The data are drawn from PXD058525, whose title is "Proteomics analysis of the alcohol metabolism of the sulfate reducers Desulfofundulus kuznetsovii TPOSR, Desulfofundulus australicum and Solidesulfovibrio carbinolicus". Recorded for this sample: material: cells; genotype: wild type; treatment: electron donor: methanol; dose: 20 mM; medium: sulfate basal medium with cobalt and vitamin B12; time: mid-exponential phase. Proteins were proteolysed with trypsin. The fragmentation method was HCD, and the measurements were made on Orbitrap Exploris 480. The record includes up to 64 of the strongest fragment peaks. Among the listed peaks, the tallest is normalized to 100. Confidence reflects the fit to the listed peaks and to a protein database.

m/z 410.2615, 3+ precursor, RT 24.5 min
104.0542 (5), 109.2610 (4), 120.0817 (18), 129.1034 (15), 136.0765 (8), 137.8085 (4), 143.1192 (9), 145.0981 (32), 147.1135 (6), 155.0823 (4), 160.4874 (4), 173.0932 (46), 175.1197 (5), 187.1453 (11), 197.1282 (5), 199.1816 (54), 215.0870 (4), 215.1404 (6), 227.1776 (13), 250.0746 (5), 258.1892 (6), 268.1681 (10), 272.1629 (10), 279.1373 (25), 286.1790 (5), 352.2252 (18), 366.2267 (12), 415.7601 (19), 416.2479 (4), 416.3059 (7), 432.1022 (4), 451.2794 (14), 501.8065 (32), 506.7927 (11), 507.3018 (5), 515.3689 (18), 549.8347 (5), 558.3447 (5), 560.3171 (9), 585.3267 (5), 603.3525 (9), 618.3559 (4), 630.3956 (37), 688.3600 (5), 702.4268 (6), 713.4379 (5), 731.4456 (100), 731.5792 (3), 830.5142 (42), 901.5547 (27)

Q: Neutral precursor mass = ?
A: 1227.763 Da, which is the difference m/z − 1.00728 multiplied by 3.

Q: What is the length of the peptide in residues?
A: 11 residues long.

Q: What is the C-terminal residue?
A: That is lysine (K).

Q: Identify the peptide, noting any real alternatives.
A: ILTAVTDVIRK
Match confidence: 99%
Not ruled out: none

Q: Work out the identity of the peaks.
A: 147.1135 -> y1, 416.3059 -> y3, 515.3689 -> y4, 258.1892 -> y4(2+), 630.3956 -> y5, 731.4456 -> y6, 366.2267 -> y6(2+), 830.5142 -> y7, 415.7601 -> y7(2+), 901.5547 -> y8, 451.2794 -> y8(2+), 501.8065 -> y9(2+), 558.3447 -> y10(2+), 227.1776 -> b2, 129.1034 -> y1-H2O, 713.4379 -> y6-H2O, 549.8347 -> y10-NH3(2+), 199.1816 -> a2, 145.0981 -> internal TA-CO, 155.0823 -> internal TA-H2O, 173.0932 -> internal TA, 187.1453 -> internal LT-CO, 197.1282 -> internal LT-H2O, 215.1404 -> internal LT, 268.1681 -> internal LTA-H2O, 272.1629 -> internal TAV, 286.1790 -> internal LTA

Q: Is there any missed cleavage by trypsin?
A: The number of missed sites is 1: after R10.